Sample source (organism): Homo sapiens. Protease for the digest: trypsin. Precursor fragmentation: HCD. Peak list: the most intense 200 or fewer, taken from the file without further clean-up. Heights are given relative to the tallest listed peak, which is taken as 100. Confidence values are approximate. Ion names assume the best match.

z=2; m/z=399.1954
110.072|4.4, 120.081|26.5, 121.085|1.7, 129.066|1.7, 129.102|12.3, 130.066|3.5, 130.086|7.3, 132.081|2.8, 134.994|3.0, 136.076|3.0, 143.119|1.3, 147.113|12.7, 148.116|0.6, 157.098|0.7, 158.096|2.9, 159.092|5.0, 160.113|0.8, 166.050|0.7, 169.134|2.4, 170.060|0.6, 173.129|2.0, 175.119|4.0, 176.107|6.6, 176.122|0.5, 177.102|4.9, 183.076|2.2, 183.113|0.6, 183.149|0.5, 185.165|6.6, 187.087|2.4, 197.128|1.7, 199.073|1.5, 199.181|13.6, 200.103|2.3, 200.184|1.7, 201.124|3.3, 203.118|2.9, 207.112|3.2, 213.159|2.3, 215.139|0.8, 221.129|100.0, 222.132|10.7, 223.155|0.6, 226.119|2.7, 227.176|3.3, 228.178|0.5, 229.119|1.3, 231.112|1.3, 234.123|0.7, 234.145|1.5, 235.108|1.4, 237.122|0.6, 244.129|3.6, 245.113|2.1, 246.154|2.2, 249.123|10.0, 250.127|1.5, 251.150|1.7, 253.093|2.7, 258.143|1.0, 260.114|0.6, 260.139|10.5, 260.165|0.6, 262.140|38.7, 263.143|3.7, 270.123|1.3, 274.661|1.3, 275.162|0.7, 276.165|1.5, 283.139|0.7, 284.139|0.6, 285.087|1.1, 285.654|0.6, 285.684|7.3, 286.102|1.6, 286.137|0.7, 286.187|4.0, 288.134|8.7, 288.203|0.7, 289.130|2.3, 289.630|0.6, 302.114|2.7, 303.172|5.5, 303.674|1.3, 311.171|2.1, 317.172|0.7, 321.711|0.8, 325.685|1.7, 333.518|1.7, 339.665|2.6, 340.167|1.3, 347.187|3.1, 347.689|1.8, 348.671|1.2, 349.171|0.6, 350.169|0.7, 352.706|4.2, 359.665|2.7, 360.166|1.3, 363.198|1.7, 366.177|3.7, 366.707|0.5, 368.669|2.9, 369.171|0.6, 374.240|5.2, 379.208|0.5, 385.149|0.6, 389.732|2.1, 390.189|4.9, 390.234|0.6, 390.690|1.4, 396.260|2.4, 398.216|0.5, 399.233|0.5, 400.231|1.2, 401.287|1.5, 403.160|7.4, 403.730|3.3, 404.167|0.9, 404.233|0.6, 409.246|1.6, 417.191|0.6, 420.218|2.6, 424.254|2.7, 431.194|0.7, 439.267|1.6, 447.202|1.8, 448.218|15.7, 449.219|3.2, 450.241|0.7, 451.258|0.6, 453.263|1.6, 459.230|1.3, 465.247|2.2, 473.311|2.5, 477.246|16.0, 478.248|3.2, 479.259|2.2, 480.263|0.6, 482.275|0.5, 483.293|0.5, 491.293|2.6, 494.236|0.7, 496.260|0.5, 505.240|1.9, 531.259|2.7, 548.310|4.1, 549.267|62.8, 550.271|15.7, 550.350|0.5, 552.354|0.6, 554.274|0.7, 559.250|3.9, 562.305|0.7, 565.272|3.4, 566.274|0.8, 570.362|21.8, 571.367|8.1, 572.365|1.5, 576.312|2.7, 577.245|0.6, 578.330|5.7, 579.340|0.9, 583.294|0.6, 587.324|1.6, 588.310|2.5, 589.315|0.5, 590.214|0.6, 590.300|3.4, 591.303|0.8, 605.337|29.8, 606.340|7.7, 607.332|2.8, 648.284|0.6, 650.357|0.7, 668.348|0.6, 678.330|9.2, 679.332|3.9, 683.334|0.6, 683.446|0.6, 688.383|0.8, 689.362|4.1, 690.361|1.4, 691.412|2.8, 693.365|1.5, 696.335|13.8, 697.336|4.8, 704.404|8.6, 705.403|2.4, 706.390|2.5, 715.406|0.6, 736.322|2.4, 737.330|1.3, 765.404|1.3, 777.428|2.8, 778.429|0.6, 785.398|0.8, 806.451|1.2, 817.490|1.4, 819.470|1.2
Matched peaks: 147.113 (y1) | 262.140 (y2) | 448.218 (y3) | 549.267 (y4) | 696.335 (y5) | 348.671 (y5++) | 249.123 (b2) | 350.169 (b3) | 129.102 (y1-H2O) | 130.086 (y1-NH3) | 244.129 (y2-H2O) | 245.113 (y2-NH3) | 431.194 (y3-NH3) | 531.259 (y4-H2O) | 678.330 (y5-H2O) | 339.665 (y5-H2O++) | 231.112 (b2-H2O) | 221.129 (a2) | 390.189 (parent-H2O++) | 260.139 (int(TW-CO)) | 270.123 (int(TW-H2O)) | 288.134 (int(TW)) | 302.114 (int(WD)) | 385.149 (int(TWD-H2O)) | 403.160 (int(TWD)) | 120.081 (imm(F)) | 159.092 (imm(W)) | 121.085 (imm(F) iso1) | 148.116 (y1 iso1) | 222.132 (a2 iso1) | 250.127 (b2 iso1) | 263.143 (y2 iso1) | 340.167 (y5-H2O++ iso1) | 349.171 (y5++ iso1) | 390.690 (parent-H2O++ iso1) | 404.167 (int(TWD) iso1) | 449.219 (y3 iso1) | 550.271 (y4 iso1) | 679.332 (y5-H2O iso1) | 697.336 (y5 iso1)
Best match: TFTWDK (99%)
Modifications: none | Chemical formula: C38H52N8O11 | Calculated mass: 796.3756 Da | Mass error: +0.9 ppm | Matched intensity: 52% | Protein: 1-phosphatidylinositol 3-phosphate 5-kinase (PIKFYVE, Q9Y2I7) | Location: 2040-2045 | Protein's organism: Homo sapiens | Neutral mass: 796.376 Da | Residues the ladder does not order: none